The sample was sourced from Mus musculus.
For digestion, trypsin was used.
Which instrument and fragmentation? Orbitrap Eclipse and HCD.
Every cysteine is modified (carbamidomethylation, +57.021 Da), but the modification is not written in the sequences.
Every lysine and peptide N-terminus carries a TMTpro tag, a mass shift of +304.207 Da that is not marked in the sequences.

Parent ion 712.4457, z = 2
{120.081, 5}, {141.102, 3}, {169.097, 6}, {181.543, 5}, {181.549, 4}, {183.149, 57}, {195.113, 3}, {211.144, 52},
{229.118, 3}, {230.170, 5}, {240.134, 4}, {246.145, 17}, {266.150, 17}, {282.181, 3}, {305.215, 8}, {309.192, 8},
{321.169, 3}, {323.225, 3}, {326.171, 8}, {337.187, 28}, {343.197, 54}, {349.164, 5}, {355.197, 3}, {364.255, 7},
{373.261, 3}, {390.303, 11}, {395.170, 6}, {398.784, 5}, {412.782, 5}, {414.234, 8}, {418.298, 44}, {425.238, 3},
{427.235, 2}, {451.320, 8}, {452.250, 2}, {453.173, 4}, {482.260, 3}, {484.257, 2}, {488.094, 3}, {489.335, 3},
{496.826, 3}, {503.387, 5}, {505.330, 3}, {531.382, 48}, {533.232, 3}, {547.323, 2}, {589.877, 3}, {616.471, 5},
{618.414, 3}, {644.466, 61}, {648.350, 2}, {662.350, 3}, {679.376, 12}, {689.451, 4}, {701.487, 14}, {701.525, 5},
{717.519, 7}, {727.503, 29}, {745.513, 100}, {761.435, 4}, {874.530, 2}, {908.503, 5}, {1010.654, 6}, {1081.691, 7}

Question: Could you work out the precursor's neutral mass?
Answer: Take the m/z, subtract 1.00728, multiply what remains by 2, and you get 1422.877 Da.

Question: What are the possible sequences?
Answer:
1. LILTPPAAPLN	near certain

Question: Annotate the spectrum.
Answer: 745.513 = b4; 644.466 = b3; 183.149 = internal PL-CO; 343.197 = y3; 211.144 = internal PL; 531.382 = b2; 418.298 = b1; 727.503 = b4-H2O; 337.187 = internal PPAA; 266.150 = internal PPA; 246.145 = y2; 679.376 = y7; 390.303 = a1; 326.171 = y3-NH3; 305.215 = tag ion; 414.234 = y4; 1081.691 = b8; 717.519 = a4; 1010.654 = b7; 169.097 = internal PA; 503.387 = a2; 616.471 = a3; 240.134 = internal PAA; 662.350 = y7-NH3; 229.118 = y2-NH3; 282.181 = internal APL; 195.113 = internal PP; 141.102 = internal PA-CO; 547.323 = internal PPAAPL

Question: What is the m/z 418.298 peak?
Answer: m/z 418.298 is labelled b1, which refers to the first residue (L), charge 1+.

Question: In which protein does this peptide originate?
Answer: Hormone-sensitive lipase (Lipe, P54310), residues 749 to 759.